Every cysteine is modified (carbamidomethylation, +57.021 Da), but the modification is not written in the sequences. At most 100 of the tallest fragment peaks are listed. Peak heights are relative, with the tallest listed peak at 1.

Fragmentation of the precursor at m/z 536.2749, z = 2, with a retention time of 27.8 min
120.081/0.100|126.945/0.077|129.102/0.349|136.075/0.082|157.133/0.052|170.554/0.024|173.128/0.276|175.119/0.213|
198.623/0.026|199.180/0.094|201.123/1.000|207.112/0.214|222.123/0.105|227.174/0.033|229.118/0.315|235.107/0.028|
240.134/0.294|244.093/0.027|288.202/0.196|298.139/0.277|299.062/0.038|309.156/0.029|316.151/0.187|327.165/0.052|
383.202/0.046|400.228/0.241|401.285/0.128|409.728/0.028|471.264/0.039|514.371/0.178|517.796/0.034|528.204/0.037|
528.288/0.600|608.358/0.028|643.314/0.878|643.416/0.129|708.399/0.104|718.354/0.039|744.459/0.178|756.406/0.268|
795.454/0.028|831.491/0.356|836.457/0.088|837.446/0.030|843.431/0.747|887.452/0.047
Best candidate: DISIDGAPAGR - very high, 99%
Mods: none
Elemental formula: C44H74N14O17
Monoisotopic mass: 1070.5356 Da
Explained intensity: 62%
Cleavages seen: 7 of 10
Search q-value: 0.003
Observed mass: 1070.535 Da
Peptide ends: one end was not made by the enzyme
Annotated peaks: 201.123 = a2; 643.314 = y7; 843.431 = y9; 528.288 = y6; 229.118 = b2; 240.134 = APA internal; 298.139 = b3-H2O; 756.406 = y8; 400.228 = y4; 175.119 = y1; 316.151 = b3; 383.202 = y4-NH3; 471.264 = y5; 244.093 = DGA internal

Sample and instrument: Proteins were cut into peptides with trypsin. Peptides were fragmented with HCD.